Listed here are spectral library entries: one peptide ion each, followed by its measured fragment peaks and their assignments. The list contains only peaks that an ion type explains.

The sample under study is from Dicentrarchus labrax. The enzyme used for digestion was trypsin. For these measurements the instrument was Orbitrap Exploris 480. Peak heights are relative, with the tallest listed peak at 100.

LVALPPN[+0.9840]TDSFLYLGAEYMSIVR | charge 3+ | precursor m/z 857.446
120.081 16 imm(F)
129.065 3 GA internal
136.076 68 imm(Y)
171.113 4 VA internal
175.119 15 y1+
185.165 19 a2+
213.160 33 b2+
249.160 9 LY-CO internal
258.108 3 GAE internal
274.188 7 y2+
277.154 5 LY internal
284.197 66 b3+
310.139 7 PPN[+0.9840] internal
334.178 4 YLG internal
369.286 13 a4+
387.270 6 y3+
397.281 14 b4+
411.189 4 PPN[+0.9840]T internal
474.304 16 y4+
526.216 6 PPN[+0.9840]TD internal
569.799 3 y10++
605.344 18 y5+
613.249 4 PPN[+0.9840]TDS internal
768.407 33 y6+
897.450 27 y7+
968.486 22 y8+
991.506 3 b10-H2O+
1025.508 100 y9+
1039.003 5 y18++
1079.015 3 y19-NH3++
1087.535 29 y19++
1121.560 3 y10-NH3+
1138.592 27 y10+
1156.590 15 b11+
1269.676 17 b12+
1301.660 15 y11+
1414.747 5 y12+
1432.739 10 b13+
Match probability: 90%

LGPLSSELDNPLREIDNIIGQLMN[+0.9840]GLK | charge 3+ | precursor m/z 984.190
129.102 100 y1-H2O+
147.113 47 y1+
171.112 28 b2+
268.165 77 b3+
280.166 23 PLS-H2O internal
298.177 29 PLS internal
299.173 23 IGQ internal
317.218 99 y3+
327.129 44 DNP internal
432.245 86 y4+
563.285 35 y5+
676.363 38 y6+
861.450 98 y8+
974.535 84 y9+
1020.058 30 y18++
1020.554 45 y18++ iso1
1134.105 23 y20++
1134.605 34 y20++ iso1
1198.629 28 y21++
1201.662 33 y11+
1242.143 56 y22++
1277.147 23 y23-NH3++
1285.662 94 y23++
1316.697 31 y12+
Match probability: 99%